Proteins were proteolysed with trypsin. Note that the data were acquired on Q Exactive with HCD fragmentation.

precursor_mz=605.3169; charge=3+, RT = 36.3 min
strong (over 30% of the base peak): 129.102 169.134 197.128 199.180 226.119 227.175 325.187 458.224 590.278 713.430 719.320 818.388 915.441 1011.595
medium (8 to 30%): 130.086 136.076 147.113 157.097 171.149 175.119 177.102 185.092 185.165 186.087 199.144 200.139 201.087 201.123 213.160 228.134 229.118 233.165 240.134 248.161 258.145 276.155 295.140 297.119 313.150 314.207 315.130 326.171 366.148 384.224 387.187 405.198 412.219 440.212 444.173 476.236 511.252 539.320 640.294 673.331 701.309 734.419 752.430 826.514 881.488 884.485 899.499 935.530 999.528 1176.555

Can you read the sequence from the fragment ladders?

For the precursor at m/z 605.3169 in charge state 3+, the neutral mass is 1812.929 Da.

For the y series, read from the C-terminus and start from water plus a proton (19.018):
y1 147.113: +128.095 = K
y2 276.155: +129.042 = E
y3 405.198: +129.043 = E
y4 476.236: +71.038 = A
y5 590.278: +114.042 = N
y6 719.320: +129.042 = E
y7 818.388: +99.068 = V
y8 915.441: +97.053 = P
y ion 1176.555: +261.114 = a gap that fits F + N (order open)
Delta (MH+ - last y): 637.38 = residues left unassigned

Starting from a proton (1.007), the b series reads from the N-terminus:
b2 227.175: +226.168 = a gap consistent with L/I + L/I
b3 314.207: +87.032 = S
b5 539.320: +225.113 = a gap that fits P + Q (order open)
b ion 752.430: +213.110 = a gap that fits G + R, or N + V (order open)
b ion 899.499: +147.069 = F

Across the two ladders, b 539.320 to the complement of y 1176.555: 99.07 = V
Across the two ladders, b 752.430 to the complement of y 1176.555: 114.04 = a gap consistent with N, or G + G

Combined: <226.168>S<225.113>V<114.04>FPVENAEEK. These steps give only the mass of each gap.

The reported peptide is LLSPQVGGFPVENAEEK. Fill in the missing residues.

- LL: calculated 226.168, observed 226.168
- PQ: calculated 225.111, observed 225.113
- GG: calculated 114.043, observed 114.04
Its calculated mass is 1812.926 Da, and the precursor gives 1812.929.

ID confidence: very high
Peak annotations: 915.441 = y8; 458.224 = y8^2; 719.320 = y6; 169.134 = PV-28 internal; 226.119 = PQ internal; 199.180 = a2; 818.388 = y7; 129.102 = y1-18; 227.175 = b2; 197.128 = PV internal; 590.278 = y5; 325.187 = PQV internal; 276.155 = y2; 258.145 = y2-18; 147.113 = y1; 752.430 = b8; 313.150 = SPQ internal; 326.171 = PVE internal; 701.309 = y6-18; 228.134 = QV internal; 200.139 = QV-28 internal; 1176.555 = y11; 476.236 = y4; 186.087 = NA internal; 412.219 = SPQV internal; 899.499 = b9; 539.320 = b5; 640.294 = PVENAE internal; 130.086 = y1-17; 314.207 = b3; 201.123 = LS internal; 734.419 = b8-18; 315.130 = ENA internal; 387.187 = y3-18; 157.097 = VG internal; 511.252 = PVENA internal; 297.119 = ENA-18 internal; 444.173 = ENAE internal; 440.212 = PVEN internal; 185.092 = SP internal; 295.140 = SPQ-18 internal; 201.087 = AE internal; 881.488 = b9-18; 229.118 = VE internal; 405.198 = y3